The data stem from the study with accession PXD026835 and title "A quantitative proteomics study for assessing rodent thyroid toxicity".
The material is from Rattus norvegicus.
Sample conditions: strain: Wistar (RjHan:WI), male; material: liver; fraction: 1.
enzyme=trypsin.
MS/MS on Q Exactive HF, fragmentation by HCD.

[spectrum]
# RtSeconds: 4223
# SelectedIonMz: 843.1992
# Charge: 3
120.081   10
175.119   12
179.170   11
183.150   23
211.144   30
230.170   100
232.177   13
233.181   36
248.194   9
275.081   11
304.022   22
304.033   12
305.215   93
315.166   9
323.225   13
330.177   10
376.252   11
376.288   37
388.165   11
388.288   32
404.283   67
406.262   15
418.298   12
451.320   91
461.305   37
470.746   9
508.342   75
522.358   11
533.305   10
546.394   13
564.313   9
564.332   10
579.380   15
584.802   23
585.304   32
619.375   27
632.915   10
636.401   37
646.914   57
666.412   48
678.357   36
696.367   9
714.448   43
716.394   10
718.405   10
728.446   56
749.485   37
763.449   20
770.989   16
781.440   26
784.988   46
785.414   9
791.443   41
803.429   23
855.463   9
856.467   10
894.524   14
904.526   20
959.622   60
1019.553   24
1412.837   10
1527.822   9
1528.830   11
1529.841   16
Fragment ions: 451.320 (y1 +K(+304.21)) | 508.342 (y2 +G) | 636.401 (y3 +Q) | 749.485 (y4 +L) | 959.622 (y6 +PL) | 546.394 (b2 +IK(+304.21)) | 646.914 (b6++) | 728.446 (b7++ +Y) | 784.988 (b8++ +L) | 619.375 (y3-NH3) | 305.215 (whole tag)
Proposed sequence: IK(+304.21)QK(+304.21)GEYLPLLQGK(+304.21), probability 0.99
Modified residues: a TMTpro tag on K2, a TMTpro tag on K4 and a TMTpro tag on K14
Precursor error: +1.5 ppm
Backbone bonds with an ion: 8 of 13
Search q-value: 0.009
Protein's organism: Rattus norvegicus